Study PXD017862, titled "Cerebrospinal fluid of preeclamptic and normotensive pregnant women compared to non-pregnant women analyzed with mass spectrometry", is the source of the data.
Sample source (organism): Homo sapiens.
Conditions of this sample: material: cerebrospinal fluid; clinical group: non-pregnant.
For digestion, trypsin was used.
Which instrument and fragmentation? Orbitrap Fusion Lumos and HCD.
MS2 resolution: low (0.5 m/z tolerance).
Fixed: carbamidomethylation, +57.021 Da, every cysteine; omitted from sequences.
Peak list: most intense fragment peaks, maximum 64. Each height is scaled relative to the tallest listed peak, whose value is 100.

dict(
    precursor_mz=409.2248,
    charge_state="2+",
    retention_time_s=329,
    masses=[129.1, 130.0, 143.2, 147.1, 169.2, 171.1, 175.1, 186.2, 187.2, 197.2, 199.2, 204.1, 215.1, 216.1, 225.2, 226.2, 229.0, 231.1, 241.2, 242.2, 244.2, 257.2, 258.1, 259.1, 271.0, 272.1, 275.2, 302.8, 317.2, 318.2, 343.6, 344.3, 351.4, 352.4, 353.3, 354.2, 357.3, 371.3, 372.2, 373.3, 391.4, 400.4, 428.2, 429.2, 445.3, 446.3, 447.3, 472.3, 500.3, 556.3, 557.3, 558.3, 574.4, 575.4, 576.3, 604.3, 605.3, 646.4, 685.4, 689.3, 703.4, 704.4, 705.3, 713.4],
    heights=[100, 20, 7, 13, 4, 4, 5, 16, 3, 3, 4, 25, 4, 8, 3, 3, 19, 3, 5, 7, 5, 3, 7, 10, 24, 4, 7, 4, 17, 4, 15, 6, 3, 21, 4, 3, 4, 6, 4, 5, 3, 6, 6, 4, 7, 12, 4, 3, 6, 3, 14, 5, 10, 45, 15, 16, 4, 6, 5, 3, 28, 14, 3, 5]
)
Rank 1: EEIKNGK - high
Mods: none | Formula: C34H60N10O13 | Explained intensity: 30% | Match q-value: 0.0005 | Protein match: Protein strawberry notch homolog 1 (SBNO1, A3KN83) | Residues: 619-625 | Species: Homo sapiens | Observed mass: 816.435 Da | Stretches of unproven order: none
Identified fragments:
- y1-H2O, 129.1
- y2, 204.1
- y2-H2O, 186.2
- y1, 147.1
- y4, 446.3
- b2, 259.1
- b4, 500.3
- b2-H2O, 241.2
- y4 13C, 447.3
- a2, 231.1